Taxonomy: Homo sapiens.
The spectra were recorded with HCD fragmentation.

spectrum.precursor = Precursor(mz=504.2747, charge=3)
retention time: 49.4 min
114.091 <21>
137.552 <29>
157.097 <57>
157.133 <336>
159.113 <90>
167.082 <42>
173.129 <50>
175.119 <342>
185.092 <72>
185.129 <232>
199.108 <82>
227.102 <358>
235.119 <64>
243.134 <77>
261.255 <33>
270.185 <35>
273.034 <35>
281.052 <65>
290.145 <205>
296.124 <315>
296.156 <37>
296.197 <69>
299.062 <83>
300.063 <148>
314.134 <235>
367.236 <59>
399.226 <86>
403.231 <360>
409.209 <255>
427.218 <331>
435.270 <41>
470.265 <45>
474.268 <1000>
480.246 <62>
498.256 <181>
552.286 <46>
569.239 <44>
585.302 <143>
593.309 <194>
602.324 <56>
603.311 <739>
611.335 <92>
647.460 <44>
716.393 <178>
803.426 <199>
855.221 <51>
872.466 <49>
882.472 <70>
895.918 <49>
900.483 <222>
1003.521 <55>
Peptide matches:
- IAPESIPSLEALN(deam)R (99%)
Modified residues: deamidation on N13
Chemical formula: C66H111N17O23
Mass error: -1.1 ppm
Observed mass: 1509.802 Da
Order not fixed by the main ion series: I1-A2, P3-S5
Peak labels: [(175.119, "y1"), (290.145, "y2"), (403.231, "y3"), (474.268, "y4"), (603.311, "y5"), (716.393, "y6"), (803.426, "y7"), (900.483, "y8"), (185.129, "b2"), (498.256, "b5"), (611.335, "b6"), (585.302, "y5-H2O"), (882.472, "y8-H2O"), (480.246, "b5-H2O"), (157.133, "a2"), (470.265, "a5"), (157.097, "internal PS-CO"), (167.082, "internal PS-H2O"), (185.092, "internal PS"), (199.108, "internal PE-CO"), (227.102, "internal PE"), (243.134, "internal LE"), (296.124, "internal PES-H2O"), (314.134, "internal PES"), (427.218, "internal PESI")]